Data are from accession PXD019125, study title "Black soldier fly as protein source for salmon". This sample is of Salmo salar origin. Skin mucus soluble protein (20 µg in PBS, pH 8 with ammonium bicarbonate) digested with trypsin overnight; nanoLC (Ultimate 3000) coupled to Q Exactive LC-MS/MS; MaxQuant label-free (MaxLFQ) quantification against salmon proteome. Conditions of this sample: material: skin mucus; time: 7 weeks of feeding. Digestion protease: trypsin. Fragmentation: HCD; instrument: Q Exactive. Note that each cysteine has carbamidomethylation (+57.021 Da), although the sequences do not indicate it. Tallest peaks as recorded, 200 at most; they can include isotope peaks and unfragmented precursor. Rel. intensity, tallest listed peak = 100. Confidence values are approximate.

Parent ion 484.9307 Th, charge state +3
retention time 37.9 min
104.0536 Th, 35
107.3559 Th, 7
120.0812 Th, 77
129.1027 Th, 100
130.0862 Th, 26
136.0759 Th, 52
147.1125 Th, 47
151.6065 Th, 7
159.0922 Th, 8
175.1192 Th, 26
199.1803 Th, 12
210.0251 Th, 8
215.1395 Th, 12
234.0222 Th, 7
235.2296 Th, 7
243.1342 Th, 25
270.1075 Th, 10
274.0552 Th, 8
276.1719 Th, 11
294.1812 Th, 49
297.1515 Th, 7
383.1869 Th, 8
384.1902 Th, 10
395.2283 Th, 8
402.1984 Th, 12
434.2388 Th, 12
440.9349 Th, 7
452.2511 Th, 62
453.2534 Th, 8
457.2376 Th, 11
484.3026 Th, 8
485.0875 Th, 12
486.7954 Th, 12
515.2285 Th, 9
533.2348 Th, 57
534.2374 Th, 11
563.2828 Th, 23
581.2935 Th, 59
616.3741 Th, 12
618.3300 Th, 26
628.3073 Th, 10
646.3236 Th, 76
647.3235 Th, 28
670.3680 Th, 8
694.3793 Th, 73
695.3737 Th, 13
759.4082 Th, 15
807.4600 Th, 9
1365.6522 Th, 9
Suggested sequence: KGESMLILEGTFK (secure, 99%)
Molecular formula: C65H109N15O20S; Calculated mass: 1451.7694 Da; Precursor error: +0.6 ppm; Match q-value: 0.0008; Source protein: Uncharacterized protein (LOC106564722, A0A1S3L6B1); Location: 188-200; Neutral mass: 1451.770 Da; Order taken from the database: K1-S4
Assigned peaks:
  104.0536 immonium M
  120.0812 immonium F
  129.1027 y1-H2O
  130.0862 y1-NH3
  147.1125 y1
  215.1395 int LE-CO
  243.1342 int LE
  276.1719 y2-H2O
  294.1812 y2
  384.1902 b4-H2O
  395.2283 y3
  402.1984 b4
  434.2388 y4-H2O
  452.2511 y4
  453.2534 y4 isotope
  515.2285 b5-H2O
  533.2348 b5
  534.2374 b5 isotope
  563.2828 y5-H2O
  581.2935 y5
  618.3300 a6
  628.3073 b6-H2O
  646.3236 b6
  647.3235 b6 isotope
  694.3793 y6
  759.4082 b7
  807.4600 y7